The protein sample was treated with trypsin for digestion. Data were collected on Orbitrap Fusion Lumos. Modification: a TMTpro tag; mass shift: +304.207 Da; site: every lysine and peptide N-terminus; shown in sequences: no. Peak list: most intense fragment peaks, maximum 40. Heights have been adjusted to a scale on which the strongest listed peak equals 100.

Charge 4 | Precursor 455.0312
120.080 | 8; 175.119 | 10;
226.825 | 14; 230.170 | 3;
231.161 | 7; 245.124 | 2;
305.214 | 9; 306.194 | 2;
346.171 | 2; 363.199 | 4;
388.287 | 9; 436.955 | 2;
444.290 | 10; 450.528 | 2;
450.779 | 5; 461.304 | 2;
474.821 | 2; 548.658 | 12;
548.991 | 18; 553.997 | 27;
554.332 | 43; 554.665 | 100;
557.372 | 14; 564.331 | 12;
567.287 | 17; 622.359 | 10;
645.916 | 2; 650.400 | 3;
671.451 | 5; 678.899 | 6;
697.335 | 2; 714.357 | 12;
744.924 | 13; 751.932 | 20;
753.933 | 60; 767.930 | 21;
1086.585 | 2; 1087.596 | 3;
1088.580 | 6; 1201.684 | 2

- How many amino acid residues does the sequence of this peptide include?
  Residue count: 10.

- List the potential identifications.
  RLPKFGFTSR
How sure: high, 99%
Competing matches: none

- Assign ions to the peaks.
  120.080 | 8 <Imm-F>; 175.119 | 10 <y1+>;
226.825 | 14 <?>; 230.170 | 3 <?>;
231.161 | 7 <b1++>; 245.124 | 2 <y2-NH3+>;
305.214 | 9 <tag ion>; 306.194 | 2 <?>;
346.171 | 2 <y3-NH3+>; 363.199 | 4 <y3+>;
388.287 | 9 <?>; 436.955 | 2 <?>;
444.290 | 10 <?>; 450.528 | 2 <prec-H2O++++>;
450.779 | 5 <prec-NH3++++>; 461.304 | 2 <?>;
474.821 | 2 <?>; 548.658 | 12 <?>;
548.991 | 18 <?>; 553.997 | 27 <?>;
554.332 | 43 <?>; 554.665 | 100 <?>;
557.372 | 14 <b2-NH3+>; 564.331 | 12 <?>;
567.287 | 17 <y5+>; 622.359 | 10 <y8++>;
645.916 | 2 <b6-NH3++>; 650.400 | 3 <?>;
671.451 | 5 <b3+>; 678.899 | 6 <y9++>;
697.335 | 2 <y6-NH3+>; 714.357 | 12 <y6+>;
744.924 | 13 <?>; 751.932 | 20 <?>;
753.933 | 60 <?>; 767.930 | 21 <?>;
1086.585 | 2 <?>; 1087.596 | 3 <?>;
1088.580 | 6 <?>; 1201.684 | 2 <?>

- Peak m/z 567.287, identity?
  Ion: y5+. m/z: 567.287. Corresponds to the last 5 residues (GFTSR), charge 1+.

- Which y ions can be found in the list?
  y1, y3, y5, y6, y8 and y9.

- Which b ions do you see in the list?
  b1 and b3.

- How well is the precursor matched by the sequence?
  The calculated value is m/z 455.0315, and the resulting error is -0.6 ppm.